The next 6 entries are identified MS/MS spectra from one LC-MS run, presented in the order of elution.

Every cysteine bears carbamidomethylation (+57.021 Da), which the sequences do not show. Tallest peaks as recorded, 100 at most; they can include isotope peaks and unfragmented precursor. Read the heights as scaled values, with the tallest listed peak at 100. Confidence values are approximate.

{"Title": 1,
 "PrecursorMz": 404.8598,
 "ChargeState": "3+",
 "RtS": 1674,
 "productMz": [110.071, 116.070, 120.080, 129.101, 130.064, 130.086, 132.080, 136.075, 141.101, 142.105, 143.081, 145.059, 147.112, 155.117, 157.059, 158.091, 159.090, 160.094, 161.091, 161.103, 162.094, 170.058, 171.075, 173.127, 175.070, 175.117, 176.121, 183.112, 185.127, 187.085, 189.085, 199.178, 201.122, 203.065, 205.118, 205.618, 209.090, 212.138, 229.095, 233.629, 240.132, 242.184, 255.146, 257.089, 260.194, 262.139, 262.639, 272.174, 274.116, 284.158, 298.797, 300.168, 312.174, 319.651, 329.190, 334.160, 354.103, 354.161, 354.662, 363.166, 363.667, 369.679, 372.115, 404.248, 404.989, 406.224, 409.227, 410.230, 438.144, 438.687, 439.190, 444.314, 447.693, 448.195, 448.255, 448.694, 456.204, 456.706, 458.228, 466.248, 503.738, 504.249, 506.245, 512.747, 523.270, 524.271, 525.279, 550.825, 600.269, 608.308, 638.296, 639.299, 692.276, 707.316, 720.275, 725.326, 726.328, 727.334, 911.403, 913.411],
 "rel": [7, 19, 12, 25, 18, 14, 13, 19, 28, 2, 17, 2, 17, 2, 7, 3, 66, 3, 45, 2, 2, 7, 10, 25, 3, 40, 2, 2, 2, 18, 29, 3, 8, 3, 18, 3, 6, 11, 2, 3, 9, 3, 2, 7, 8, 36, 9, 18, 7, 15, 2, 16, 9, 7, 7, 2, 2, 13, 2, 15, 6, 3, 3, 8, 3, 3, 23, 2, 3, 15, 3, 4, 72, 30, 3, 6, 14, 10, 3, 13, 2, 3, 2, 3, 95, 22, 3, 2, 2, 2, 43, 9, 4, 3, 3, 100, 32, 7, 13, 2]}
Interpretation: TSLWSDGGPHR (0.99)
Mass error: -8.9 ppm; Species: Homo sapiens; Order not shown by the fragments: T1-S2
Annotated peaks: 110.071 [imm(H)], 158.091 [y_1-NH3], 159.090 [imm(W)], 160.094 [imm(W) 13C], 161.091 [a_2], 162.094 [a_2 13C], 171.075 [b_2-H2O], 173.127 [internal SL-CO], 175.070 [internal SD-CO], 175.117 [y_1], 176.121 [y_1 13C], 183.112 [internal SL-H2O], 189.085 [b_2], 201.122 [internal SL], 203.065 [internal SD], 205.118 [y_3^2], 205.618 [y_3^2 13C], 233.629 [y_4^2], 262.139 [y_5^2], 262.639 [y_5^2 13C], 272.174 [internal LW-CO], 274.116 [internal WS], 284.158 [b_3-H2O], 300.168 [internal LW], 312.174 [y_2], 319.651 [y_6^2], 354.161 [y_7-H2O^2], 354.662 [y_7-H2O^2 13C], 363.166 [y_7^2], 363.667 [y_7^2 13C], 409.227 [y_3], 410.230 [y_3 13C], 447.693 [y_8-NH3^2], 448.195 [y_8-NH3^2 13C], 448.694 [y_8-NH3^2 13C2], 456.204 [y_8^2], 456.706 [y_8^2 13C], 466.248 [y_4], 503.738 [y_9-H2O^2], 506.245 [y_5-NH3], 512.747 [y_9^2], 523.270 [y_5], 524.271 [y_5 13C], 525.279 [y_5 13C2], 638.296 [y_6], 639.299 [y_6 13C], 707.316 [y_7-H2O], 725.326 [y_7], 726.328 [y_7 13C], 727.334 [y_7 13C2], 911.403 [y_8]

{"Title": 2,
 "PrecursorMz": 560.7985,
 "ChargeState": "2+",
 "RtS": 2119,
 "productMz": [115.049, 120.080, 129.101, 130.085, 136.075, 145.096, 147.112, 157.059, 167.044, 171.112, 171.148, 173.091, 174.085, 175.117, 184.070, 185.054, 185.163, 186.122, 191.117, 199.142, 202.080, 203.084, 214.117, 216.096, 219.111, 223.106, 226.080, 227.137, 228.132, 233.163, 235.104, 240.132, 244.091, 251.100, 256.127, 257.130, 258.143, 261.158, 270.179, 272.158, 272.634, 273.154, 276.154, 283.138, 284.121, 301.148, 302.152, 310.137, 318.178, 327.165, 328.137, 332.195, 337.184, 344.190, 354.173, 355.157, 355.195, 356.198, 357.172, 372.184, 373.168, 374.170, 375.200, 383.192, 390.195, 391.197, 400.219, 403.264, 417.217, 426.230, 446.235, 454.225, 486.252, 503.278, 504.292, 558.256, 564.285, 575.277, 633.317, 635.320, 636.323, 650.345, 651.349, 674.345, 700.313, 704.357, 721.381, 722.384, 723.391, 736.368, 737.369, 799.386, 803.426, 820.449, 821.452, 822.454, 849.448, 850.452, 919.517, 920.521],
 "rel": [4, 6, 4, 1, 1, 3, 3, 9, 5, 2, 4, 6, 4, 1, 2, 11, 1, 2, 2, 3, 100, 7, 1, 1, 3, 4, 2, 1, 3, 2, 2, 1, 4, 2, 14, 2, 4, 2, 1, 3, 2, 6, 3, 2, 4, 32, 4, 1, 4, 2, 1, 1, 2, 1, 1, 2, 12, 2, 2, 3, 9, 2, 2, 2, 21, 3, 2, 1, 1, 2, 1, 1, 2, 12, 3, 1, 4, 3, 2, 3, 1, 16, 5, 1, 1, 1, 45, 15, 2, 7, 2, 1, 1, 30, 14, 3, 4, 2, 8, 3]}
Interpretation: SNVVAFINEK (0.99)
Mass error: -8.9 ppm; Species: Homo sapiens; Order not shown by the fragments: S1-N2
Annotated peaks: 120.080 [imm(F)], 129.101 [y_1-H2O], 130.085 [y_1-NH3], 147.112 [y_1], 171.112 [internal VA], 171.148 [internal VV-CO], 174.085 [a_2], 184.070 [b_2-H2O], 185.054 [b_2-NH3], 186.122 [internal NV-CO], 191.117 [internal AF-CO], 199.142 [internal VV], 202.080 [b_2], 203.084 [b_2 13C], 214.117 [internal NV], 216.096 [internal NE-CO], 219.111 [internal AF], 226.080 [internal NE-H2O], 228.132 [internal IN], 233.163 [internal FI-CO], 244.091 [internal NE], 258.143 [y_2-H2O], 261.158 [internal FI], 270.179 [internal VVA], 273.154 [a_3], 276.154 [y_2], 283.138 [b_3-H2O], 284.121 [b_3-NH3], 301.148 [b_3], 302.152 [b_3 13C], 318.178 [internal VAF], 332.195 [internal AFI], 357.172 [internal INE], 372.184 [y_3-H2O], 373.168 [y_3-NH3], 374.170 [y_3-NH3 13C], 375.200 [internal FIN], 383.192 [b_4-NH3], 390.195 [y_3], 391.197 [y_3 13C], 400.219 [b_4], 446.235 [internal AFIN], 454.225 [b_5-NH3], 486.252 [y_4-NH3], 503.278 [y_4], 633.317 [y_5-NH3], 650.345 [y_5], 651.349 [y_5 13C], 704.357 [y_6-NH3], 721.381 [y_6], 722.384 [y_6 13C], 723.391 [y_6 13C2], 803.426 [y_7-NH3], 820.449 [y_7], 821.452 [y_7 13C], 822.454 [y_7 13C2], 919.517 [y_8], 920.521 [y_8 13C]

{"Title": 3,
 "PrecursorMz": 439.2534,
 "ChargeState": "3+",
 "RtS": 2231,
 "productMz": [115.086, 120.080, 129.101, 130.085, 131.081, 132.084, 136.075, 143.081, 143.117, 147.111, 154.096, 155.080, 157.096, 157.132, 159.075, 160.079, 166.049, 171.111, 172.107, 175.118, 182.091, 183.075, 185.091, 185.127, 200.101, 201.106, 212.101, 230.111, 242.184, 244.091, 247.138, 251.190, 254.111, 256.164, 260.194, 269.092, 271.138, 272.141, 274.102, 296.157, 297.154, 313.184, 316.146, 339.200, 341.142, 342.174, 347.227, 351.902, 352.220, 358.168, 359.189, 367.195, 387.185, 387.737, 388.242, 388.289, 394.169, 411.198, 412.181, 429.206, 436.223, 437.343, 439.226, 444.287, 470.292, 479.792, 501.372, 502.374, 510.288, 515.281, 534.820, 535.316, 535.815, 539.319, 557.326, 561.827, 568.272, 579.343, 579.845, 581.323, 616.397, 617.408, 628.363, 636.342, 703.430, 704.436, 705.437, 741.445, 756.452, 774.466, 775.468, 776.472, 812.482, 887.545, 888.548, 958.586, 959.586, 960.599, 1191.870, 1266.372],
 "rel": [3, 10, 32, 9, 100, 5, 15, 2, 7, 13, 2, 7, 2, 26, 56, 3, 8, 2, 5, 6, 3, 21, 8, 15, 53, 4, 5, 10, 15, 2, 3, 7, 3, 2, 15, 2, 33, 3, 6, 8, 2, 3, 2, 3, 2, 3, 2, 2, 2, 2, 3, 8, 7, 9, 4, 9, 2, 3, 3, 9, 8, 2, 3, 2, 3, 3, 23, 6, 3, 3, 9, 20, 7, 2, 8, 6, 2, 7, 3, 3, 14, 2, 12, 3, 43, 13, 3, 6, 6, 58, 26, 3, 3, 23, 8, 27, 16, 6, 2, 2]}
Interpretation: SAAQALASDLKKL (0.99)
Mass error: -9.4 ppm; Species: Homo sapiens; Order not shown by the fragments: S1-A2, K12-L13
Annotated peaks: 115.086 [internal AA-CO], 131.081 [a_2], 132.084 [a_2 13C], 143.081 [internal AA], 157.132 [internal AL-CO], 159.075 [b_2], 160.079 [b_2 13C], 172.107 [internal AQ-CO], 185.127 [internal AL], 200.101 [internal AQ], 201.106 [internal AQ 13C], 212.101 [b_3-H2O], 230.111 [b_3], 242.184 [y_2-H2O], 251.190 [y_4^2], 256.164 [internal ALA], 260.194 [y_2], 271.138 [internal AAQ], 272.141 [internal AAQ 13C], 274.102 [internal ASD], 313.184 [internal QAL], 316.146 [internal SDL], 341.142 [b_4-NH3], 342.174 [internal AAQA], 352.220 [y_6^2], 358.168 [b_4], 387.185 [internal LASD], 387.737 [y_7^2], 388.242 [y_7^2 13C], 388.289 [y_3], 411.198 [b_5-H2O], 412.181 [b_5-NH3], 429.206 [b_5], 479.792 [y_9^2], 501.372 [y_4], 502.374 [y_4 13C], 534.820 [y_10-H2O^2], 535.316 [y_10-NH3^2], 535.815 [y_10-NH3^2 13C], 579.343 [y_11^2], 579.845 [y_11^2 13C], 616.397 [y_5], 703.430 [y_6], 704.436 [y_6 13C], 705.437 [y_6 13C2], 756.452 [y_7-H2O], 774.466 [y_7], 775.468 [y_7 13C], 776.472 [y_7 13C2], 887.545 [y_8], 888.548 [y_8 13C], 958.586 [y_9], 959.586 [y_9 13C]

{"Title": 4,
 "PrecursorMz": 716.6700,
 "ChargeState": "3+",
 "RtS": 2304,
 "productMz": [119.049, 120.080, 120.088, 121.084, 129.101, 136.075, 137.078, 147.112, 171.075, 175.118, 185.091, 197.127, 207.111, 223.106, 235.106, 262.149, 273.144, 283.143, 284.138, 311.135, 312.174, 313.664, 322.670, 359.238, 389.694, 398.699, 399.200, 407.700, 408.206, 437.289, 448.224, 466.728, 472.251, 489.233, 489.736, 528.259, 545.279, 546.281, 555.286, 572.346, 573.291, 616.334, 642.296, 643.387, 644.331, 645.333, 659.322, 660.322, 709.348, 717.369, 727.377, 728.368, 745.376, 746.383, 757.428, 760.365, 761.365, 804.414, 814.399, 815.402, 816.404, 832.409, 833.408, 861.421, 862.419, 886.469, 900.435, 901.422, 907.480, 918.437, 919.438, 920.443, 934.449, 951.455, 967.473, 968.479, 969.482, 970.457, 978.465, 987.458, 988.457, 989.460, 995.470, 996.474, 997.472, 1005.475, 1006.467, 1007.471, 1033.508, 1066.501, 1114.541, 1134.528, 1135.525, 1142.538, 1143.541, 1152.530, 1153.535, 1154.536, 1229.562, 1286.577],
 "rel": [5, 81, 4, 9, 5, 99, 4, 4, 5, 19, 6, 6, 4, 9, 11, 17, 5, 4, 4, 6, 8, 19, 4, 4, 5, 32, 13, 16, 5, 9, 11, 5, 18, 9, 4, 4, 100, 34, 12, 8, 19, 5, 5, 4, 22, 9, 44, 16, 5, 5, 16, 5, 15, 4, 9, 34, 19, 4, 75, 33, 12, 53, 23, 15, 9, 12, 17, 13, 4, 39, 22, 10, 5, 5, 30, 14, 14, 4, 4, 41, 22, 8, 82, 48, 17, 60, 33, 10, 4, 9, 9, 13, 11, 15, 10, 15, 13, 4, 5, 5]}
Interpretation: RSVETATSYFSGTTNPWSR at M+1 (0.90)
Species: Homo sapiens; Order not shown by the fragments: R1-E4
Annotated peaks: 120.080 [imm(F)], 121.084 [imm(F) 13C], 136.075 [imm(Y)], 137.078 [imm(Y) 13C], 175.118 [y_1], 207.111 [internal FS-CO], 235.106 [internal FS], 262.149 [y_2], 273.144 [y_4^2], 283.143 [internal YF-CO], 284.138 [internal PW], 311.135 [internal YF], 313.664 [b_6-H2O^2], 322.670 [b_6^2], 407.700 [b_8-H2O^2], 408.206 [b_8-H2O^2 13C], 448.224 [y_3], 472.251 [b_4], 489.233 [b_9-H2O^2], 489.736 [b_9-H2O^2 13C], 528.259 [y_4-NH3], 545.279 [y_4], 546.281 [y_4 13C], 555.286 [b_5-H2O], 573.291 [b_5], 616.334 [a_6], 642.296 [y_5-NH3], 644.331 [b_6], 645.333 [b_6 13C], 659.322 [y_5], 660.322 [y_5 13C], 727.377 [b_7-H2O], 745.376 [b_7], 746.383 [b_7 13C], 760.365 [y_6], 761.365 [y_6 13C], 804.414 [a_8], 814.399 [b_8-H2O], 815.402 [b_8-H2O 13C], 816.404 [b_8-H2O 13C2], 832.409 [b_8], 833.408 [b_8 13C], 861.421 [y_7], 862.419 [y_7 13C], 900.435 [y_8-H2O], 901.422 [y_8-NH3], 918.437 [y_8], 919.438 [y_8 13C], 920.443 [y_8 13C2], 967.473 [a_9], 968.479 [a_9 13C], 969.482 [a_9 13C2], 987.458 [y_9-H2O], 988.457 [y_9-H2O 13C], 989.460 [y_9-H2O 13C2], 995.470 [b_9], 996.474 [b_9 13C], 997.472 [b_9 13C2], 1005.475 [y_9], 1114.541 [a_10], 1134.528 [y_10-H2O], 1135.525 [y_10-H2O 13C], 1142.538 [b_10], 1143.541 [b_10 13C], 1152.530 [y_10], 1153.535 [y_10 13C], 1154.536 [y_10 13C2], 1229.562 [b_11], 1286.577 [b_12]

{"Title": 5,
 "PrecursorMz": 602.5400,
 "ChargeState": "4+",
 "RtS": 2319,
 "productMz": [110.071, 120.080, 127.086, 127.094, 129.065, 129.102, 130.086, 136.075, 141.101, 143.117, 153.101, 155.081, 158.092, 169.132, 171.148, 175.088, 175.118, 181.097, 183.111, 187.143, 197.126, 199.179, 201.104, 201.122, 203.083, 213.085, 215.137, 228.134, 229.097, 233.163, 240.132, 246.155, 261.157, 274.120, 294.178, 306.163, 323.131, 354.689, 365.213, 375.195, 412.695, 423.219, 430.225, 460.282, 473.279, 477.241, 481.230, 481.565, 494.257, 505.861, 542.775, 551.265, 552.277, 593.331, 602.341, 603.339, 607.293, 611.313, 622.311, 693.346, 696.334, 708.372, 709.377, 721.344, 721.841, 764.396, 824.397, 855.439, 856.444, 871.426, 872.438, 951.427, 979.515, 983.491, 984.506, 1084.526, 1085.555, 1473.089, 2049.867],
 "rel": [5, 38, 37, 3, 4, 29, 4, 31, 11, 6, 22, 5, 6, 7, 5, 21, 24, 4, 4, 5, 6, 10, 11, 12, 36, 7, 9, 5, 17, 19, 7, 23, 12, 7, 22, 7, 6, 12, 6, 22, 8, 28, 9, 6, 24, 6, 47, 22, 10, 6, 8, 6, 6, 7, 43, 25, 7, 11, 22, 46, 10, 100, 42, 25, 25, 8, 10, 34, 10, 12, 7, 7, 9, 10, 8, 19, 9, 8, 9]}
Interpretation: AMAPPVEAGAAPMETQFPHVEAR (0.99)
Mass error: -6.3 ppm; Species: Homo sapiens; Order not shown by the fragments: A1-M2, P4-E7, A8-G9, P12-M13, H19-V20
Annotated peaks: 110.071 [imm(H)], 120.080 [imm(F)], 129.065 [internal AG], 158.092 [y_1-NH3], 169.132 [internal PV-CO], 175.088 [a_2], 175.118 [y_1], 197.126 [internal PV], 201.104 [internal PM-CO], 203.083 [b_2], 229.097 [internal PM], 240.132 [internal AAP], 246.155 [y_2], 274.120 [b_3], 294.178 [internal PPV], 306.163 [y_5^2], 354.689 [y_6^2], 365.213 [internal APPV], 375.195 [y_3], 423.219 [internal PPVE], 481.230 [y_12^3], 481.565 [y_12^3 13C], 494.257 [internal PPVEA], 542.775 [y_9^2], 607.293 [y_10^2], 611.313 [y_5], 696.334 [b_7], 708.372 [y_6], 709.377 [y_6 13C], 721.344 [y_12^2], 721.841 [y_12^2 13C], 824.397 [b_9], 855.439 [y_7], 856.444 [y_7 13C], 983.491 [y_8]

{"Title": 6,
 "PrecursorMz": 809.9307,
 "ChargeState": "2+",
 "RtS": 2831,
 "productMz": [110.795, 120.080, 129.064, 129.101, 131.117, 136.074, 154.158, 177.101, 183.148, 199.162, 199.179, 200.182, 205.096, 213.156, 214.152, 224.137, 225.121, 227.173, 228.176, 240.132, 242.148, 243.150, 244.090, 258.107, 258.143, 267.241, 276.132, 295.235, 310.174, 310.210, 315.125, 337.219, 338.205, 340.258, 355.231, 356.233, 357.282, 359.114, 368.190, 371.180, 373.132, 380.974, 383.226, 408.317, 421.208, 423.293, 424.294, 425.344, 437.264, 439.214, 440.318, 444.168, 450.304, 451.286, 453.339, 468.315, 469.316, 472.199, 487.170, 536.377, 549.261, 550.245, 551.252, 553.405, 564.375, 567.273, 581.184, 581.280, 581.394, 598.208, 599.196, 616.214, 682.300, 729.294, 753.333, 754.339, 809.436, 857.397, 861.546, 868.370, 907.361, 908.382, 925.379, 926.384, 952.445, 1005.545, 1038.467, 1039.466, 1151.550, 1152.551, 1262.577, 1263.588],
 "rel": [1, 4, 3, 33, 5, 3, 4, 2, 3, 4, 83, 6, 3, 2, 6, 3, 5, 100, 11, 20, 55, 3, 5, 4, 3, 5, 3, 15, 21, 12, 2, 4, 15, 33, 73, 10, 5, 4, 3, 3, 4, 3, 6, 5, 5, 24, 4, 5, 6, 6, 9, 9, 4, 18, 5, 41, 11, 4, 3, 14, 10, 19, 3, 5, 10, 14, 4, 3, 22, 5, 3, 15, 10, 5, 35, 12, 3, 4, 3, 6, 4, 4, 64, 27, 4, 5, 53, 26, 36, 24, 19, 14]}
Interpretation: ILLQLLGDADQEKY (0.99)
Mass error: -9.0 ppm; Species: Homo sapiens; Order not shown by the fragments: K13-Y14
Annotated peaks: 136.074 [imm(Y)], 199.179 [a_2], 200.182 [a_2 13C], 214.152 [internal LQ-CO], 227.173 [b_2], 228.176 [b_2 13C], 240.132 [internal EK-H2O], 242.148 [internal LQ], 243.150 [internal LQ 13C], 244.090 [internal DQ], 258.107 [internal QE], 258.143 [internal EK], 310.174 [y_2], 340.258 [b_3], 355.231 [internal LLQ], 356.233 [internal LLQ 13C], 373.132 [internal DQE], 421.208 [y_3-H2O], 439.214 [y_3], 440.318 [a_4], 444.168 [internal ADQE], 450.304 [b_4-H2O], 451.286 [b_4-NH3], 468.315 [b_4], 469.316 [b_4 13C], 549.261 [y_4-H2O], 550.245 [y_4-NH3], 551.252 [y_4-NH3 13C], 553.405 [a_5], 564.375 [b_5-NH3], 567.273 [y_4], 581.394 [b_5], 682.300 [y_5], 753.333 [y_6], 754.339 [y_6 13C], 868.370 [y_7], 907.361 [y_8-H2O], 925.379 [y_8], 926.384 [y_8 13C], 1038.467 [y_9], 1039.466 [y_9 13C], 1151.550 [y_10], 1152.551 [y_10 13C], 1262.577 [y_11-NH3], 1263.588 [y_11-NH3 13C]

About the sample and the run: Material from Homo sapiens was analysed. Fragment ions were generated by HCD.